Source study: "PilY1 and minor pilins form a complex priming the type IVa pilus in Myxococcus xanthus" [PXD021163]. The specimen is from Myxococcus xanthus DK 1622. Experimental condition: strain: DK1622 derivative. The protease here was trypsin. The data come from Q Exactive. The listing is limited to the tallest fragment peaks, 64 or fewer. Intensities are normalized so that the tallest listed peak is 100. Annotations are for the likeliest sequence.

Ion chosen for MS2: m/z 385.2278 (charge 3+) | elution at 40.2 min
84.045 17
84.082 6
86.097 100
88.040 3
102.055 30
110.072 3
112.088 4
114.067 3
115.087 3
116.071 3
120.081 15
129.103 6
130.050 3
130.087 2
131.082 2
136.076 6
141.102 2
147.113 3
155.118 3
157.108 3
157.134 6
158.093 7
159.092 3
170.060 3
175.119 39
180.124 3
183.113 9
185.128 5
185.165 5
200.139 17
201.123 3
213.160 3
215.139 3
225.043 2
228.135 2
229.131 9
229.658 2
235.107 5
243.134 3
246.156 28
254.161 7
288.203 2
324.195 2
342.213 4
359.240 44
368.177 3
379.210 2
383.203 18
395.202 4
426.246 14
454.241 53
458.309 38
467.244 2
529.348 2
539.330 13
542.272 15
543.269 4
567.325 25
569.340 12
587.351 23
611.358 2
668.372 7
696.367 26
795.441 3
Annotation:
imm. L/I: 86.097
b4: 454.241
y3: 359.240
y1: 175.119
y4: 458.309
imm. E: 102.055
y2: 246.156
b6: 696.367
b5: 567.325
y5: 587.351
b3: 383.203
imm. E-H2O: 84.045
a4: 426.246
a5: 539.330
y5-H2O: 569.340
y2-NH3: 229.131
b2: 254.161
y1-NH3: 158.093
a6: 668.372
internal AL-CO: 157.134
internal VL-CO: 185.165
internal AL: 185.128
y3-NH3: 342.213
imm. R-NH3: 112.088
internal LE-CO: 215.139
b7: 795.441
y3(2+): 180.124
internal LE: 243.134
y1-H2O: 157.108
internal VL: 213.160
y4(2+): 229.658
First choice: RPEALEVLAR
How sure: 0.99
Alternatives: n/a
Mods: none
Formula: C50H88N16O15
Theoretical neutral mass: 1152.6615 Da
Cleavages seen: 8 of 9
Protein: WD domain G-beta repeat/PBS lyase HEAT-like repeat protein (MXAN_0142, Q1DFZ8)
Protein positions: 1516-1525
Organism: Myxococcus xanthus
Neutral mass: 1152.662 Da
Residues the ladder does not order: R1-P2